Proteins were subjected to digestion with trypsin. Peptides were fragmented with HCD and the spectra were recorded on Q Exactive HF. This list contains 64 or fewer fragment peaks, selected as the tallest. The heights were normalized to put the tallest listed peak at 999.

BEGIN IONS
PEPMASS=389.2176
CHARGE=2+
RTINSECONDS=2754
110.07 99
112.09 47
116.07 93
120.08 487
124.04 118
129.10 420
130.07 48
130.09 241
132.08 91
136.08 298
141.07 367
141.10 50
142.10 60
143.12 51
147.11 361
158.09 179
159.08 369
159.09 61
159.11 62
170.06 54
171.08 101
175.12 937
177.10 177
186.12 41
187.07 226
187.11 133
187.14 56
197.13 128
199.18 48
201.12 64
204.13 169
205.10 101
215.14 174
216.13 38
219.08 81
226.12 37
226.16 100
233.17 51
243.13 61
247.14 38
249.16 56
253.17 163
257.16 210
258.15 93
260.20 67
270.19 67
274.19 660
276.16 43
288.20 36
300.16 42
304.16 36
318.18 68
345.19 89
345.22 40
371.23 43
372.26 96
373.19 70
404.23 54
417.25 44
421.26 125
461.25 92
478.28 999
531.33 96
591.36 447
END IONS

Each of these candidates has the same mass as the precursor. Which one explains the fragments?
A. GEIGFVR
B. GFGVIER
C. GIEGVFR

Candidate A. Matching the b and y ions to the spectrum gives 7 for A, 4 for B and 5 for C.

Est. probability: 0.95
Fragment annotation: {"175.12": "y1", "274.19": "y2", "421.26": "y3", "478.28": "y4", "591.36": "y5", "187.07": "b2", "300.16": "b3", "158.09": "y1-17", "257.16": "y2-17", "404.23": "y3-17", "461.25": "y4-17", "159.08": "a2", "177.10": "internal-GF-28", "205.10": "internal-GF", "215.14": "internal-EI-28", "243.13": "internal-EI", "247.14": "internal-FV", "304.16": "internal-GFV", "318.18": "internal-IGF", "112.09": "immonium R-17", "120.08": "immonium F"}